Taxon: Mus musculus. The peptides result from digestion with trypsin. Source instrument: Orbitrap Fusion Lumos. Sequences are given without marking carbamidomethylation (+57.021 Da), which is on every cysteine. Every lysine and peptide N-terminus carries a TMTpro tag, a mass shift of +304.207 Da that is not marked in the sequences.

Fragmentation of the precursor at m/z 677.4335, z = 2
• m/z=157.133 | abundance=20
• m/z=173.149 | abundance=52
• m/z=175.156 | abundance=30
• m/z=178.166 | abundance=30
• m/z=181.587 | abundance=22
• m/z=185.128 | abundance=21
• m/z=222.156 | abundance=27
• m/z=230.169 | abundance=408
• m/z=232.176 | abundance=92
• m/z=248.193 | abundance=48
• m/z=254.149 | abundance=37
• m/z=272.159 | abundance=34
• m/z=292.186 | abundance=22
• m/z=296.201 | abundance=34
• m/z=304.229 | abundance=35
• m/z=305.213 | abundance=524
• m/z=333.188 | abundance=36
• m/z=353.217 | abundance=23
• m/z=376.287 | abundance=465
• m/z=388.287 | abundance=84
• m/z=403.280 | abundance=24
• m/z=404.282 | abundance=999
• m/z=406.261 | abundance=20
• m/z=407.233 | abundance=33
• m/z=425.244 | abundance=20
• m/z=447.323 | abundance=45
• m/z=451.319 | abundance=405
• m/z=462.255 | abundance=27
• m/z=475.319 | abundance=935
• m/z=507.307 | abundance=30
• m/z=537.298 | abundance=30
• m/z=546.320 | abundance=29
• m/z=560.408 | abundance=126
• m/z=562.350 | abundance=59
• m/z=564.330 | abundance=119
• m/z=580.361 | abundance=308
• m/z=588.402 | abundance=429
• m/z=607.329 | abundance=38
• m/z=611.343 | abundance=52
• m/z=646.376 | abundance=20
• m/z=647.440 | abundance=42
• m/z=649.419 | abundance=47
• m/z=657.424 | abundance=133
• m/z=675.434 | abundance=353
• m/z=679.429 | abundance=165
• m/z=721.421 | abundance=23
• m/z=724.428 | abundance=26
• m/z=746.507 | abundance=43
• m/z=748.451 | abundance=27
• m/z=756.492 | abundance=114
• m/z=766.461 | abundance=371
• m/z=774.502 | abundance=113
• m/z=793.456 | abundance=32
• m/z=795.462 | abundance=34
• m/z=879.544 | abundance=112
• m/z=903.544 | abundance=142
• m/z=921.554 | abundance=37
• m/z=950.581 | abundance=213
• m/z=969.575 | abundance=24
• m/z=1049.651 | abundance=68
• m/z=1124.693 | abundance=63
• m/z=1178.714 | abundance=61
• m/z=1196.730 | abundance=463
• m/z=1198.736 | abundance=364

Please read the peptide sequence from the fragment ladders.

The precursor's neutral mass is 1352.852 Da, given m/z 677.4335 and charge 2+.

y series | from C-terminus | start H2O + H+ (19.018):
y1 451.319: +432.301 = K(+304.21)
y2 580.361: +129.042 = E
y3 679.429: +99.068 = V
y4 766.461: +87.032 = S
y5 879.544: +113.083 = L/I
y6 950.581: +71.037 = A
Whole peptide (MH+) minus the last y ion: 403.28 = V with the terminal +304.21

With a proton (1.007) as the starting point, the b ladder from the N-terminus reads:
b1 404.282: +403.275 = V with the terminal +304.21
b2 475.319: +71.037 = A
b3 588.402: +113.083 = L/I
b4 675.434: +87.032 = S
b5 774.502: +99.068 = V
b6 903.544: +129.042 = E
How far from the last b ion to MH+ minus water? 432.31 = K(+304.21)

Calculated mass 1352.852 Da; matched peptide VAISVEK. The mass differences alone cannot distinguish L from I.

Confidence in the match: 0.99
Marked peaks: 404.28 (b1) | 475.32 (b2) | 305.21 (intact tag) | 376.29 (a1) | 588.40 (b3) | 451.32 (y1) | 766.46 (y4) | 675.43 (b4) | 580.36 (y2) | 950.58 (y6) | 679.43 (y3) | 903.54 (b6) | 657.42 (b4-H2O) | 560.41 (a3) | 756.49 (b5-H2O) | 774.50 (b5) | 879.54 (y5) | 562.35 (y2-H2O) | 447.32 (a2) | 746.51 (a5) | 647.44 (a4) | 254.15 (int AIS-H2O) | 272.16 (int AIS) | 748.45 (y4-H2O) | 185.13 (int AI) | 157.13 (int AI-CO)